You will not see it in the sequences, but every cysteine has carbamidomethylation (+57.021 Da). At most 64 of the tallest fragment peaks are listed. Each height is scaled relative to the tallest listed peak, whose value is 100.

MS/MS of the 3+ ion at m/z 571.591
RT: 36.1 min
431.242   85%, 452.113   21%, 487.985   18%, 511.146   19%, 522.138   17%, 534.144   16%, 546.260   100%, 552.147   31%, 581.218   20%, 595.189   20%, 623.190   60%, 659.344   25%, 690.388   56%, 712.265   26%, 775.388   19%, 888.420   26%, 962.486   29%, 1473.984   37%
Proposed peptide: MCCLFINDLDAGAGR
Confidence in the match: highly likely, 90%
Modified residues: only the fixed ones
Calculated mass: 1711.7480 Da
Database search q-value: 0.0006
Annotation: 431.24 = y5; 546.26 = y6 +D; 659.34 = y7 +L; 888.42 = y9 +ND; 452.11 = b3 +MCC; 712.27 = b5 +LF

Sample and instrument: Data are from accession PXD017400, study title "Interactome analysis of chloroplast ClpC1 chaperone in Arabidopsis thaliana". The sample derives from Arabidopsis thaliana. The sample: material: rosette leaf, StrepTactin affinity eluate. Protease used: trypsin. The instrument in this experiment was Q Exactive.